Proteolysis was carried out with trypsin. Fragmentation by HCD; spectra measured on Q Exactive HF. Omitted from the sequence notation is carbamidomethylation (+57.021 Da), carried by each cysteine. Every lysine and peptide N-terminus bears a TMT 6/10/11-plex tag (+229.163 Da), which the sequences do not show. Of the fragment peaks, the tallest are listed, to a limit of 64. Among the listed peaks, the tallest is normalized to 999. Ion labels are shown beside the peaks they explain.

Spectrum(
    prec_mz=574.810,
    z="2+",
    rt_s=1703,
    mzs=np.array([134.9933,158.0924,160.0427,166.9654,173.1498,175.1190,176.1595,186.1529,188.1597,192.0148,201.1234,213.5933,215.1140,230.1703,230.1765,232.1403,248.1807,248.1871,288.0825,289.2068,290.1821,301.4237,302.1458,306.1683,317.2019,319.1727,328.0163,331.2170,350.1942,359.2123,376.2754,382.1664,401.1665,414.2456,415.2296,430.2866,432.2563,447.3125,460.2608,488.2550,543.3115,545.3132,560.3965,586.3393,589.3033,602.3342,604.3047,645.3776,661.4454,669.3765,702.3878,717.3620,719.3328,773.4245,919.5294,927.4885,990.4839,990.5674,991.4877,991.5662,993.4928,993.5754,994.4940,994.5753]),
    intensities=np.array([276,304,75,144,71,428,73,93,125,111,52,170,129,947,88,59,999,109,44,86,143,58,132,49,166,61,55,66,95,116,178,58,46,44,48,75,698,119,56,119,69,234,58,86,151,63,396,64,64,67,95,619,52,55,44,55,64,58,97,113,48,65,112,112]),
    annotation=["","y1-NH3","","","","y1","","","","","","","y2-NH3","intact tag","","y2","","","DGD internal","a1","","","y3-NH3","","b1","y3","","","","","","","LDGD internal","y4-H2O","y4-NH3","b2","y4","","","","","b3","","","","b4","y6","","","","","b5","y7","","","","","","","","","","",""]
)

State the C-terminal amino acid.
Arginine [R].

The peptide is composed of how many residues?
It contains 9 residues.

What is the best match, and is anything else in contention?
SLDGDLSGR (99%)

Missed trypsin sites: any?
Missed sites: 0.